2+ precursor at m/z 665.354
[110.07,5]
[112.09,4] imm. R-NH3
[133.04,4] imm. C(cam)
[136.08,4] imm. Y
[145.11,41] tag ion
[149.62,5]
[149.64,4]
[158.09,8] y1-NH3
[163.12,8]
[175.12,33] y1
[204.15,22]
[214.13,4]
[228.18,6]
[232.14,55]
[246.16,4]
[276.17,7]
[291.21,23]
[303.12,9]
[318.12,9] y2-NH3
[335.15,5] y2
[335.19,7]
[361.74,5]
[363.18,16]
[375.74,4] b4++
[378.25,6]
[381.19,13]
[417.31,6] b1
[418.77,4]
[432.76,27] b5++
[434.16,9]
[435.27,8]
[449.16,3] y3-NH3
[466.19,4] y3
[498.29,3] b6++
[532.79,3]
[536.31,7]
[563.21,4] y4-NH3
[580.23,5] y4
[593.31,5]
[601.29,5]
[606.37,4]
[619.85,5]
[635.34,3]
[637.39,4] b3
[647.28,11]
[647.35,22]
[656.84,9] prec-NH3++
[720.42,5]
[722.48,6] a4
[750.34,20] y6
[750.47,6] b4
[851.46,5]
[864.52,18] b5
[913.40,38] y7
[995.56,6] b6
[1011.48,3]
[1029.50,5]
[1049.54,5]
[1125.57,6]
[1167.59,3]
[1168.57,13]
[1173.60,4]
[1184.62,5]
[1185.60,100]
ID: [+144.1021]-K[+144.1021]YGLNMC[+57.0215]R (99%)
Modifications: an iTRAQ 4-plex tag on the N-terminus, an iTRAQ 4-plex tag on K1 and carbamidomethylation on C7; Molecular formula: C51[13C]6H96N16[15N]2O14S2; Monoisotopic mass: 1328.6937 Da; Explained intensity: 38%; Bonds covered: 7 of 7; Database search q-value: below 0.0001; Protein match: Small ribosomal subunit protein uS14 (Rps29, P62274); Protein's organism: Mus musculus; Stretches of unproven order: none

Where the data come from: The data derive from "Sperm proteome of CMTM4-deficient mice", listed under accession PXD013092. Sampled organism(s): Mus musculus. The sample: material: sperm; itraq mix: Cmtm4 knockout and wild type. Enzyme: trypsin. Note that the instrument was Q Exactive.